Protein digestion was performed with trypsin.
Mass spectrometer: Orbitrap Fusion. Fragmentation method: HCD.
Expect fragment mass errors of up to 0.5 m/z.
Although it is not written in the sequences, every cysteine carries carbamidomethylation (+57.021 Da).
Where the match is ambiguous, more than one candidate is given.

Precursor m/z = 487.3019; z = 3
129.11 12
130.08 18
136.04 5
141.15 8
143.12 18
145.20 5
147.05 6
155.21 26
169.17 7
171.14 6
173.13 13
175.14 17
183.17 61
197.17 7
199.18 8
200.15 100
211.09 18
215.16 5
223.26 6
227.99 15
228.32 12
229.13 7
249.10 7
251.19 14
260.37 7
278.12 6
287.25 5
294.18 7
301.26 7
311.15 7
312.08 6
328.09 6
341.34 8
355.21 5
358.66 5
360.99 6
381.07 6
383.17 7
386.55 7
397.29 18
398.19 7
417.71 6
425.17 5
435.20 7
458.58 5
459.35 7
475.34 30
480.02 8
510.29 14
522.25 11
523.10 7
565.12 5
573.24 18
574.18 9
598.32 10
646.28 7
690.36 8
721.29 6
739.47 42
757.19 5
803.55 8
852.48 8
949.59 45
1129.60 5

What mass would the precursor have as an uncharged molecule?
(m/z − 1.00728) × 3 = 1458.884 Da.

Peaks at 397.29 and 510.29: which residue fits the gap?
Spacing 113.00 -> leucine or isoleucine (L/I), residue mass 113.08.

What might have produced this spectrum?
NIIGIPLTQLHLK
P(correct): 99%
Runners-up: none

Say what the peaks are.
129.11: y1-H2O, 130.08: y1-NH3, 147.05: y1, 199.18: y3++, 200.15: a2, 211.09: b2-NH3, 341.34: b3, 397.29: y3, 475.34: y8++, 510.29: y4, 739.47: y6, 852.48: y7, 949.59: y8